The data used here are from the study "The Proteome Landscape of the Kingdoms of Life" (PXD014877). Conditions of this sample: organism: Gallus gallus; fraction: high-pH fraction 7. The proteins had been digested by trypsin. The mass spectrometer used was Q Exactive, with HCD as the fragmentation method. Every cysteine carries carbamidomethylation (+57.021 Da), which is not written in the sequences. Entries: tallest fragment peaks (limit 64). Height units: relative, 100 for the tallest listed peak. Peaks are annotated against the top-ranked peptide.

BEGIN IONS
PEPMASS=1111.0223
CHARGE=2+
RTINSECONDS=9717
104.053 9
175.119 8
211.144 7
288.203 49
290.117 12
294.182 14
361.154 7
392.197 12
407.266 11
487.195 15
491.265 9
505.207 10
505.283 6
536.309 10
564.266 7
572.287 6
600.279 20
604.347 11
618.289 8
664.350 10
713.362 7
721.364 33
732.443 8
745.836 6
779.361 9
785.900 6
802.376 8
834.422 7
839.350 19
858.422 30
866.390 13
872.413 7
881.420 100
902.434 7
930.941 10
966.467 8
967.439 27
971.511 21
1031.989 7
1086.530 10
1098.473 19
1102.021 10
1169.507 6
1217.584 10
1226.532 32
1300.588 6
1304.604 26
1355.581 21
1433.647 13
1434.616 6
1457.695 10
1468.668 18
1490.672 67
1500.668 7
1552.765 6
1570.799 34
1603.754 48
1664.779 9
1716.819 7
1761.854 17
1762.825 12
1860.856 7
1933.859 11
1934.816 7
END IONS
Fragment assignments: 175.119: y1 +R, 288.203: y2 +L, 664.350: y6, 721.364: y7 +G, 858.422: y8 +H, 971.511: y9 +I, 1086.530: y10 +D, 1217.584: y11 +M, 1304.604: y12 +S, 1433.647: y13 +E, 1490.672: y14 +G, 745.836: y14^2, 1603.754: y15 +L, 802.376: y15^2, 1716.819: y16 +I, 902.434: y17^2 +S, 930.941: y18^2 +G, 966.467: y19^2 +A, 1031.989: y20^2 +M, 290.117: b3 +SAM, 361.154: b4 +A, 505.207: b6 +GS, 618.289: b7 +I, 1500.668: b15, 779.361: b16^2 +G, 1933.859: b20, 967.439: b20^2, 487.195: b6-H2O, 600.279: b7-H2O, 713.362: b8-H2O, 1102.021: precursor-H2O^2, 104.053: M immonium
First choice: SAMAGSILGESMDIHGGGFDLR
Match confidence: firm
Mods: none; Mass error: -0.1 ppm; Matched intensity: 53%; Bonds covered: 17 of 21; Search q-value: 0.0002; Precursor neutral mass: 2220.030 Da; Peptide ends: one end was not made by the enzyme; Stretches of unproven order: S1-A2, G17-D20